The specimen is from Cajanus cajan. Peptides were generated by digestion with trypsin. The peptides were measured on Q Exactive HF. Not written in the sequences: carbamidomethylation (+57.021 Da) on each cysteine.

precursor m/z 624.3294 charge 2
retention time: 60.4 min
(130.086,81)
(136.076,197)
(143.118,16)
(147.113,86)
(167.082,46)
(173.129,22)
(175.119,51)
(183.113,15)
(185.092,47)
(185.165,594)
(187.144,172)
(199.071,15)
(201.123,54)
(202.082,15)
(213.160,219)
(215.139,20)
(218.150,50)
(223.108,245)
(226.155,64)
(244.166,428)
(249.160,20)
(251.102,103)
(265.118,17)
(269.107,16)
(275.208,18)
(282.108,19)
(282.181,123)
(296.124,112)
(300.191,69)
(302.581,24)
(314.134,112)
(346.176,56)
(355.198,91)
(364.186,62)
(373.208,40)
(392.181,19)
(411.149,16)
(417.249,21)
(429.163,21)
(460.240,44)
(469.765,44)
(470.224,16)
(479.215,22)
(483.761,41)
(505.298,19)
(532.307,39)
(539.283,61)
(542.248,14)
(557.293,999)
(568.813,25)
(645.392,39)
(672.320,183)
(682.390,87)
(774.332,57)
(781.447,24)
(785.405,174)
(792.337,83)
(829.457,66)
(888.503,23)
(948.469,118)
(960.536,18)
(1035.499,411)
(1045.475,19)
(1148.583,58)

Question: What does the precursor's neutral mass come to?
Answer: The neutral mass is 1246.644 Da, from (m/z − 1.00728) × 2.

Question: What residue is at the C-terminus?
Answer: K (lysine).

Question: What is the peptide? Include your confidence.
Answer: VLSYLDPSEPK, probability 99%

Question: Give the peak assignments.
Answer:
y1: 147.11
y2: 244.17
y3: 373.21
y4: 460.24
y5: 557.29
y6: 672.32
y7: 785.41
y8: 948.47
y9: 1035.50
y10: 1148.58
b2: 213.16
b3: 300.19
y1-NH3: 130.09
y2-H2O: 226.16
y3-H2O: 355.20
y5-H2O: 539.28
b3-H2O: 282.18
a2: 185.17
int PS-H2O: 167.08
int LS-CO: 173.13
int LS-H2O: 183.11
int PS: 185.09
int LS: 201.12
int SY-CO: 223.11
int SY: 251.10
int PSE-H2O: 296.12
int PSE: 314.13
int LSY-H2O: 346.18
int LSY: 364.19
int YLD: 392.18
int DPSE: 429.16
int SYLD: 479.22
imm. Y: 136.08